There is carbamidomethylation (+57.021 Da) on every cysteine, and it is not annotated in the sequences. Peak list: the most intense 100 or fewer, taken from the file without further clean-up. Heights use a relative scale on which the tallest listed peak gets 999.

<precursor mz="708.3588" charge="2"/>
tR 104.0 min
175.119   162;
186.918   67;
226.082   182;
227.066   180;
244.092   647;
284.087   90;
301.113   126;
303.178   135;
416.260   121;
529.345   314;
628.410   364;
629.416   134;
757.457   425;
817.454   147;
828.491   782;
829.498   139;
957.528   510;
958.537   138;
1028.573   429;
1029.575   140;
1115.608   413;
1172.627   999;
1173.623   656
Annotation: 175.119 y1, 303.178 y2, 416.260 y3, 529.345 y4, 628.410 y5, 757.457 y6, 828.491 y7, 957.528 y8, 1028.573 y9, 1115.608 y10, 1172.627 y11, 244.092 b2, 301.113 b3, 226.082 b2-H2O, 227.066 b2-NH3, 284.087 b3-NH3, 629.416 y5 M+1, 829.498 y7 M+1, 958.537 y8 M+1, 1029.575 y9 M+1, 1173.623 y11 M+1
Top candidate: DQGSAEAEVLLQR (high, 99%)
Modifications: none
Chemical formula: C58H98N18O23
Protein match: Flotillin family protein (PA3729, Q9HXR3)
Species: Pseudomonas aeruginosa

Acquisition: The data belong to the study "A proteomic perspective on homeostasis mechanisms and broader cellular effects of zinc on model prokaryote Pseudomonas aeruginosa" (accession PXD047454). The sample analysed here came from Pseudomonas aeruginosa PAO1. Proteomic study of how zinc availability affects Pseudomonas aeruginosa, comparing cultures grown in M9 minimal medium with or without 14.2 µM added Zn2+. Strain MPAO1 and a cntM knockout unable to make the zinc-complexing metabolite pseudopaline were used, with biological triplicates analysed by both DDA and DIA. The peptides result from digestion with trypsin. The instrument was Q Exactive.